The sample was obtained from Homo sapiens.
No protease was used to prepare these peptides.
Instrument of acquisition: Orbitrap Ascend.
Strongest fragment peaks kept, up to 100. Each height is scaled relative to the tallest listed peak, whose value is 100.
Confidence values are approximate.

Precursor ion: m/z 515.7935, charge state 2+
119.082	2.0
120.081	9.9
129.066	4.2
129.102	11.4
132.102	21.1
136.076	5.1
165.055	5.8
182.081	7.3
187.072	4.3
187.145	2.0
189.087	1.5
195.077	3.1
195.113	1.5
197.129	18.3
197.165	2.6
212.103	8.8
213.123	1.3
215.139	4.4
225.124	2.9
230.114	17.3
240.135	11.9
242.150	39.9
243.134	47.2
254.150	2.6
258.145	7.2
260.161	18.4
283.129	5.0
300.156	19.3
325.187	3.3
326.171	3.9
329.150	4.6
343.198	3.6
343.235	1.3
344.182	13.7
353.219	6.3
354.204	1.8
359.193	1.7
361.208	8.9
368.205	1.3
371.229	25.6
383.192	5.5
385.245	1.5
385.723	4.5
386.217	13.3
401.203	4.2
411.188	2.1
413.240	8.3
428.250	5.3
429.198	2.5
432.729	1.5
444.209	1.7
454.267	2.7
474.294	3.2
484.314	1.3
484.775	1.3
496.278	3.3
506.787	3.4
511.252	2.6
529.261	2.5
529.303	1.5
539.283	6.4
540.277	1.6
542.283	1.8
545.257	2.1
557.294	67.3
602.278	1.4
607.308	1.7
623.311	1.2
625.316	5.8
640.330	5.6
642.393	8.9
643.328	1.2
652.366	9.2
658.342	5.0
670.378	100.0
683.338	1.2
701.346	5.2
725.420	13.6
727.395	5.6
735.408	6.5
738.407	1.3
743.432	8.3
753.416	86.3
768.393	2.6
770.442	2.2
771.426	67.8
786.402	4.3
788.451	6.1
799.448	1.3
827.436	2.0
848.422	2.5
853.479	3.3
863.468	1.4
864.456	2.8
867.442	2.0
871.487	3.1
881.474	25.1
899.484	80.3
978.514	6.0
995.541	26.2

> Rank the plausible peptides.
KEIGELTQL
Assignment confidence: 99%

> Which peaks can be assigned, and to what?
b6 at 670.378 | b7-H2O at 753.416 | b8 at 899.484 | b7 at 771.426 | b5 at 557.294 | y2-NH3 at 243.134 | y2-H2O at 242.150 | b3 at 371.229 | b8-H2O at 881.474 | y1 at 132.102 | int EIG at 300.156 | y2 at 260.161 | int LT-H2O at 197.129 | int TQ at 230.114 | y3-NH3 at 344.182 | b7^2+ at 386.217 | b2-H2O at 240.135 | b6-H2O at 652.366 | y3 at 361.208 | int TQ-H2O at 212.103 | a7 at 743.432 | int IGEL at 413.240 | b2 at 258.145 | b5-H2O at 539.283 | b3-H2O at 353.219 | b4 at 428.250 | int LT at 215.139 | int GE at 187.072 | int GELT at 401.203 | y3-H2O at 343.198 | p-H2O^2+ at 506.787 | y4 at 474.294 | a8 at 871.487 | int EIGE at 429.198 | int LT-CO at 187.145 | b3-NH3 at 354.204 | a3 at 343.235 | y6-NH3 at 643.328
Apparently also in the isolation window: DSDKVGVFY (2+), giving y1 at 182.081 | y2 at 329.150 | b5 at 545.257 | b6 at 602.278 | b7 at 701.346 | y7 at 827.436